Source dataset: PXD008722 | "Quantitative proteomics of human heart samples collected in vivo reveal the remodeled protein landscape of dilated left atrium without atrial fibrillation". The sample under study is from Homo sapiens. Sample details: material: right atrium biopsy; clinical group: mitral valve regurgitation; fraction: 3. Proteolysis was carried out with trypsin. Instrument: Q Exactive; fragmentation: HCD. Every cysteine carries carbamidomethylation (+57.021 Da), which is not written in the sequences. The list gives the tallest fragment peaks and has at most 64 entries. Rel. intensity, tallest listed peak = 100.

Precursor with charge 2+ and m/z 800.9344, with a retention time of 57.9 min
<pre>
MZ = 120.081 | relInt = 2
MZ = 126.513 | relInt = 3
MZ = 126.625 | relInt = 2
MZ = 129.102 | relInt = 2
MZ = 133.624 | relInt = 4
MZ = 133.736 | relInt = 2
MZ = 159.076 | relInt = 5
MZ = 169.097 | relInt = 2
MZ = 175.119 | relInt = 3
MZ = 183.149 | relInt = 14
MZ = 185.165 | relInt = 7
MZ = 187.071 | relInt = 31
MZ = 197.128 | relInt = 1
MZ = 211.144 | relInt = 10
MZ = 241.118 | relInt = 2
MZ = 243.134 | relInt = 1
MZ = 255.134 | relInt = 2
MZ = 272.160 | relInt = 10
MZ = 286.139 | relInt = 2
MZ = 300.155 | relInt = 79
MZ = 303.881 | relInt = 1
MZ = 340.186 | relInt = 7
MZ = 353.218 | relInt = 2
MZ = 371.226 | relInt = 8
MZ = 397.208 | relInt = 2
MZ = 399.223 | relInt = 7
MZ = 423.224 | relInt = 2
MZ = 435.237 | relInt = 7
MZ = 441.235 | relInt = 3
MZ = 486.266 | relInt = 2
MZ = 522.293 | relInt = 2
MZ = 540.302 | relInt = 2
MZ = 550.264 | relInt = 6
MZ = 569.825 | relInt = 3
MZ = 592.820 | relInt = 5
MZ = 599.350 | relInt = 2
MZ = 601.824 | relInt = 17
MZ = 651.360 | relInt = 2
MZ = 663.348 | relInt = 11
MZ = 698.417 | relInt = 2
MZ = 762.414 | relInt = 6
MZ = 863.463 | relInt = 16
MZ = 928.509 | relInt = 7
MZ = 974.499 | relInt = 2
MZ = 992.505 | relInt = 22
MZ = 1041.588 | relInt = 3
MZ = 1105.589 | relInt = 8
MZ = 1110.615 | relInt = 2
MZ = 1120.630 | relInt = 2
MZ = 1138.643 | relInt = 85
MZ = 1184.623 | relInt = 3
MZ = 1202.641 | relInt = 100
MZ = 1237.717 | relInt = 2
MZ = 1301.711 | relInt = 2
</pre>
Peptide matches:
  GQ(+0.98)LVPLETVLDM(+15.99)LR - 0.98
Modified residues: deamidation on Q2 and oxidation on M12 | Chemical formula: C70H121N17O23S | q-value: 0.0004 | Measured neutral mass: 1599.854 Da
Annotation: a2 = 159.076, y1 = 175.119, int PL-CO = 183.149, b2 = 187.071, int VP = 197.128, int PL = 211.144, int Q(+0.98)L = 243.134, a3 = 272.160, b3 = 300.155, int PLE = 340.186, a4 = 371.226, b4 = 399.223, y3 = 435.237, int PLET = 441.235, y4-CH4SO = 486.266, int PLETV = 540.302, y4 = 550.264, y10-CH4SO++ = 569.825, y10-H2O++ = 592.820, y5-CH4SO = 599.350, y10++ = 601.824, y11++ = 651.360, y5 = 663.348, y6-CH4SO = 698.417, y6 = 762.414, y7 = 863.463, y8-CH4SO = 928.509, y8-H2O = 974.499, y8 = 992.505, y9-CH4SO = 1041.588, y9 = 1105.589, y10-CH4SO = 1138.643, y10-H2O = 1184.623, y10 = 1202.641, y11-CH4SO = 1237.717, y11 = 1301.711